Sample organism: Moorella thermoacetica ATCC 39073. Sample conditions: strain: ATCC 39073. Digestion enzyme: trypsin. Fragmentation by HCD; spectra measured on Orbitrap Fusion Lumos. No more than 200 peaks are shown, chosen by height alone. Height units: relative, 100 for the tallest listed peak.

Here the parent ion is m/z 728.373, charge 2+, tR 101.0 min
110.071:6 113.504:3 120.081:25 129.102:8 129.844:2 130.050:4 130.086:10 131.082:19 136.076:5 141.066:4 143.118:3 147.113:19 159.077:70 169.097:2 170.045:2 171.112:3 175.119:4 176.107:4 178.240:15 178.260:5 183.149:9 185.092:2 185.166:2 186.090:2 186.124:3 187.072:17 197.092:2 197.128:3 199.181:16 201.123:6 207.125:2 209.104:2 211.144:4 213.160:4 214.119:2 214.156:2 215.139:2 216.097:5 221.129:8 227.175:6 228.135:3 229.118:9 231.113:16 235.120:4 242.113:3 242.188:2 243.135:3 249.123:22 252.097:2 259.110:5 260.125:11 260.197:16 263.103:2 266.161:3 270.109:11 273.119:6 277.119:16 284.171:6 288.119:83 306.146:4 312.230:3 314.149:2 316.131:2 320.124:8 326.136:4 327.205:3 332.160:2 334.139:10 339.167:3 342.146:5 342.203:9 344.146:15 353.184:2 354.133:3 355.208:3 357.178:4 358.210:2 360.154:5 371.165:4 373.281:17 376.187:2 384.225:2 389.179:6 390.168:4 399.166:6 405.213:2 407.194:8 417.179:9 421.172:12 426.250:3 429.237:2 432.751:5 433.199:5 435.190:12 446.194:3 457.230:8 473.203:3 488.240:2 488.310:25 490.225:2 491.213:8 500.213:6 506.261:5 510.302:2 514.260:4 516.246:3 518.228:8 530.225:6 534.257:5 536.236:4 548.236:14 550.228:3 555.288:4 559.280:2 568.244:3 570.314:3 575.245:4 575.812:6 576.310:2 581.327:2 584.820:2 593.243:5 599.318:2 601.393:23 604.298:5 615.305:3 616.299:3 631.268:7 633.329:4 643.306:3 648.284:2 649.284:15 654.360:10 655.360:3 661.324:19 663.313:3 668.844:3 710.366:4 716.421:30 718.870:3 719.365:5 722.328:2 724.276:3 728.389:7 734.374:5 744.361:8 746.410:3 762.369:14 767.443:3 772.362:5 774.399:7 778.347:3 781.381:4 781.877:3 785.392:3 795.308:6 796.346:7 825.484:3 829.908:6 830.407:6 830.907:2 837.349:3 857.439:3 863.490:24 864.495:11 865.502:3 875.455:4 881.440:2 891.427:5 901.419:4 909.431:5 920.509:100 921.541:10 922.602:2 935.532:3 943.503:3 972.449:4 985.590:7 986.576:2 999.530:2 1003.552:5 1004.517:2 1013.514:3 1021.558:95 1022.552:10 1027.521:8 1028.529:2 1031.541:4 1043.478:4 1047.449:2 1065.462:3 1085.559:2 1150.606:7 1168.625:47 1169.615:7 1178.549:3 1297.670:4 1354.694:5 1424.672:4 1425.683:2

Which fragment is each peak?
147.11 y1, 260.20 y2, 373.28 y3, 488.31 y4, 601.39 y5, 716.42 y6, 863.49 y7, 920.51 y8, 1021.56 y9, 1168.63 y10, 584.82 y10++, 1297.67 y11, 1354.69 y12, 159.08 b2, 288.12 b3, 435.19 b4, 536.24 b5, 129.10 y1-H2O, 130.09 y1-NH3, 242.19 y2-H2O, 1003.55 y9-H2O, 1150.61 y10-H2O, 575.81 y10-H2O++, 668.84 y12-H2O++, 141.07 b2-H2O, 270.11 b3-H2O, 417.18 b4-H2O, 518.23 b5-H2O, 575.25 b6-H2O, 837.35 b8-H2O, 1065.46 b10-H2O, 1178.55 b11-H2O, 131.08 a2, 260.13 a3, 407.19 a4, 719.37 precursor-H2O++, 187.07 int GE, 199.18 int LI-CO, 201.12 int DI-CO, 221.13 int FT-CO, 227.18 int LI, 229.12 int DI, 231.11 int FT-H2O, 249.12 int FT, 259.11 int EF-H2O, 263.10 int FD, 277.12 int EF, 306.15 int FTG, 316.13 int GEF-H2O, 320.12 int GFD, 334.14 int GEF, 342.20 int IDL, 344.15 int DID, 376.19 int FDI, 421.17 int TGFD, 457.23 int DIDL, 491.21 int FDID, 120.08 imm F, 576.31 y10-H2O++ isotope, 864.50 y7 isotope, 865.50 y7 2nd isotope

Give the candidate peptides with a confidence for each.
TGEFTGFDIDLIK, 99%
Probable second peptide in the scan: IRPGMTELEIAAEFESYAR, 3+, precursor 728.36. Ions: 175.12 y1, 772.36 y6, 972.45 y8, 1027.52 b9, 1043.48 y9